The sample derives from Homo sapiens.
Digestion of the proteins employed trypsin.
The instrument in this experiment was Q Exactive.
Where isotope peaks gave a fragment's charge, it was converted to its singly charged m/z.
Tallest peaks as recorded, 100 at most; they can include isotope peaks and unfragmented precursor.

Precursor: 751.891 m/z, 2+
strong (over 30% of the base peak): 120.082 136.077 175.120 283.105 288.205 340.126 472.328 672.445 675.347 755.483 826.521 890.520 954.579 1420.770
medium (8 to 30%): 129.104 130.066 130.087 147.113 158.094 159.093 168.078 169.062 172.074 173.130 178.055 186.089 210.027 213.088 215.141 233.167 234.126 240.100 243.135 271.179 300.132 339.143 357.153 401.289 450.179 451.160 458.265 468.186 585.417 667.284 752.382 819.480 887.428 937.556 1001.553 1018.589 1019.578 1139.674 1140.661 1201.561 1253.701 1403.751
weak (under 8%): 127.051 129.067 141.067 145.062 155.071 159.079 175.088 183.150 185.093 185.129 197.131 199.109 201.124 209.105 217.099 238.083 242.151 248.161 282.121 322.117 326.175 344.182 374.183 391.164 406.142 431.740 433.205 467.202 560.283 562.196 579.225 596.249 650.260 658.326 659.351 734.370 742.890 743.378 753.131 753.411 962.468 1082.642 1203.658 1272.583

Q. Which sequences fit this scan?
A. QGNGQQAM(ox)SLAILR, near certain

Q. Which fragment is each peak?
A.
826.521,y8-CH4SO
954.579,y9-CH4SO
755.483,y7-CH4SO
340.126,b4-NH3
672.445,y6
175.120,y1
472.328,y4
288.205,y2
283.105,b3-NH3
890.520,y8
819.480,y7
401.289,y3
468.186,b5-NH3
357.153,b4
186.089,b2
585.417,y5
1018.589,y9
169.062,b2-NH3
300.132,b3
339.143,b4-H2O
168.078,b2-H2O
158.094,a2
271.179,y2-NH3
667.284,b7-NH3
1001.553,y9-NH3
1253.701,y12-CH4SO
742.890,parent-H2O^2
282.121,b3-H2O
596.249,b6-NH3
1082.642,y10-CH4SO
659.351,y12^2
743.378,parent-NH3^2
467.202,b5-H2O
1203.658,y11

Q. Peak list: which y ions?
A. y1, y2, y3, y4, y5, y6, y7, y8, y9, y11 and y12.

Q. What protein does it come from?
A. Potassium voltage-gated channel subfamily A member 3 (KCNA3, P22001), residues 351 to 364.